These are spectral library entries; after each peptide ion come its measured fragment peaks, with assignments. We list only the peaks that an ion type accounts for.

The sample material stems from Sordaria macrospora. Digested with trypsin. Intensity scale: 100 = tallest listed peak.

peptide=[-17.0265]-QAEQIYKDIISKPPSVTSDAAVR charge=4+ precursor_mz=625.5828
```text
175.12 12 y1
183.08 6 b2
201.12 13 int(IS)
216.13 11 int(SK)
240.10 9 int(EQ-H2O)
258.11 9 int(EQ)
264.13 8 int(PPS-H2O)
274.19 6 y2
282.14 7 int(PPS)
312.12 12 b3
329.14 6 int(AEQ)
345.22 19 y3
381.21 7 int(PPSV)
407.19 9 int(YKD)
416.26 54 y4
440.18 41 b4
525.27 10 a5
531.29 55 y5
553.26 34 b5
618.32 69 y6
716.32 11 b6
719.37 49 y7
959.45 94 b8
1072.53 36 b9
1099.57 100 y11
1185.60 8 b10
1314.70 8 y13
1400.74 7 b12
```
Certainty: very high, 99%

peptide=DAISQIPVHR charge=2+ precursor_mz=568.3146
```text
86.10 71 L/I immonium
110.07 11 H immonium
175.12 16 y1
187.07 20 b2
300.16 18 b3
508.30 100 y4
621.38 27 y5
749.44 18 y6
836.47 67 y7
```
Certainty: very high, 99%